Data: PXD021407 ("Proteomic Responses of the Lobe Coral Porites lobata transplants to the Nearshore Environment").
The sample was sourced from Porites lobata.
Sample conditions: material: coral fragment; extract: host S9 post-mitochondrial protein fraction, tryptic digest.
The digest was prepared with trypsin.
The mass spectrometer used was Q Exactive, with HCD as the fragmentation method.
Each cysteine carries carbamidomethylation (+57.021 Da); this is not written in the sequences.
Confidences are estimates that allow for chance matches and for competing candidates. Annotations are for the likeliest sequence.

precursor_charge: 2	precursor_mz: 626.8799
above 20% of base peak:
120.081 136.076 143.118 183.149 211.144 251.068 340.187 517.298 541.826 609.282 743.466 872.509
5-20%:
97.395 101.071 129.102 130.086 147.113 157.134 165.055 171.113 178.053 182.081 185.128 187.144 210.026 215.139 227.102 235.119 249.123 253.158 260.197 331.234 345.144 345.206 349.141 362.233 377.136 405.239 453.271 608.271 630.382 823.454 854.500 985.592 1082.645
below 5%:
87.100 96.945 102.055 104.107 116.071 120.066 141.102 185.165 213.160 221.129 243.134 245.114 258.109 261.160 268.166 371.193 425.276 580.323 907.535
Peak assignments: 147.113 y1; 260.197 y2; 331.234 y3; 517.298 y5; 630.382 y6; 743.466 y7; 872.509 y8; 985.592 y9; 1082.645 y10; 541.826 y10++; 171.113 b2; 268.166 b3; 129.102 y1-H2O; 130.086 y1-NH3; 854.500 y8-H2O; 143.118 a2; 258.109 int GEA; 340.187 int PIE; 371.193 int IGEA; 453.271 int PIEL; 102.055 E immonium
Top hit: AVPIELIGEALK [99%]
Chemical formula: C58H101N13O17 | Precursor mass error: +1.1 ppm | Share of listed intensity explained: 44% | Bond coverage: 9 of 11 | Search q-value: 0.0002 | Protein: Enoyl reductase (ER) domain-containing protein (PLOB_00011468, A0ABN8QZ56) | Protein positions: 318-329 | Organism: Porites lobata | Order not fixed by the main ion series: A1-V2, G8-E9